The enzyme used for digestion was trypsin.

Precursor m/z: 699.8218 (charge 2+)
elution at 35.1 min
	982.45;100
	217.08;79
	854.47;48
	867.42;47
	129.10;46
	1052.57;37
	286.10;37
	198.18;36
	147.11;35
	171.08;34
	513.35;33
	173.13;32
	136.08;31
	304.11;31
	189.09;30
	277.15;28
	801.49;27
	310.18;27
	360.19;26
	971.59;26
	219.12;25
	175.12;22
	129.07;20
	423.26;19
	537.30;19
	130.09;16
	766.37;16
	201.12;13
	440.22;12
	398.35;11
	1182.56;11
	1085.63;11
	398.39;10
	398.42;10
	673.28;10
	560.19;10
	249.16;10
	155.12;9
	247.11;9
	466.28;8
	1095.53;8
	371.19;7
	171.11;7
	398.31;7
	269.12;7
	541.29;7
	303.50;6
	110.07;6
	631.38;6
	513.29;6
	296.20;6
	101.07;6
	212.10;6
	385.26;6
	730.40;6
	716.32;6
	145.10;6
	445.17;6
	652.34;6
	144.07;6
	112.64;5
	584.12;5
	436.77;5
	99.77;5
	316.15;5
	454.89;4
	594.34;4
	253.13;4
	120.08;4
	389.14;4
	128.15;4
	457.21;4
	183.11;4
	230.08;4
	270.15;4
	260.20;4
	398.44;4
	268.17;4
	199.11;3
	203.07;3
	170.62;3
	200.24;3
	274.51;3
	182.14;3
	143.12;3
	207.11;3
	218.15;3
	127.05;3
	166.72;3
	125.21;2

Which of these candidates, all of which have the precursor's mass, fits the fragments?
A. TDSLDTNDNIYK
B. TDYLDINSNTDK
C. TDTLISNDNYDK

Candidate A. b and y ion matches: 12 for A, 3 for B and 3 for C.

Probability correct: 99%
Fragment annotation:
| m/z | ion |
|---|---|
| 129.10 | y1-H2O |
| 130.09 | y1-NH3 |
| 136.08 | imm Y |
| 147.11 | y1 |
| 189.09 | a2 |
| 217.08 | b2 |
| 286.10 | b3-H2O |
| 304.11 | b3 |
| 310.18 | y2 |
| 316.15 | internal DSL |
| 423.26 | y3 |
| 445.17 | internal TNDN |
| 457.21 | internal NDNI |
| 537.30 | y4 |
| 652.34 | y5 |
| 766.37 | y6 |
| 867.42 | y7 |
| 982.45 | y8 |
| 1095.53 | y9 |
| 1182.56 | y10 |